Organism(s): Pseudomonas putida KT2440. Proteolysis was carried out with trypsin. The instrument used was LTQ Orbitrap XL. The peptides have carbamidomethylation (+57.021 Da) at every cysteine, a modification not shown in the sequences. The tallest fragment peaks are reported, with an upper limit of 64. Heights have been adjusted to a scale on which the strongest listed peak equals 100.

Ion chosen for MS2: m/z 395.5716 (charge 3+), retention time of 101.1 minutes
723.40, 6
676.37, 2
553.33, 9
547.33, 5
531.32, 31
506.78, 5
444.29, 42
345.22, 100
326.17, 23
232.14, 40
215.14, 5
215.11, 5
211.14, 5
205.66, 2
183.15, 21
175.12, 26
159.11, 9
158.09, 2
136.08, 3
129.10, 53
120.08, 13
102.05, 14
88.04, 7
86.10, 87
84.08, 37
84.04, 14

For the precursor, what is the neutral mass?
Take the m/z, subtract 1.00728, multiply what remains by 3, and you get 1183.693 Da.

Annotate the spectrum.
y(1) +R = 175.12, y(2) +G = 232.14, y(3) +L = 345.22, y(4) +V = 444.29, y(5) +S = 531.32, b(5) = 553.33, y(1)-17 = 158.09, y(2)-17 = 215.11, b(2)-17 = 211.14, b(7)-18 = 723.40, int(PID) = 326.17, imm K-17 = 84.08, imm L/I = 86.10, imm D = 88.04

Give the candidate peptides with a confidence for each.
KVPIDTSVLGR (99%)

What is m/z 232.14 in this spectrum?
mz=232.14; ion=y(2); description=the last 2 residues (GR), charge 1+

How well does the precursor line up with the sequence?
Compared with the calculated m/z (395.5714), the error amounts to +0.4 ppm.

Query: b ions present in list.
b5.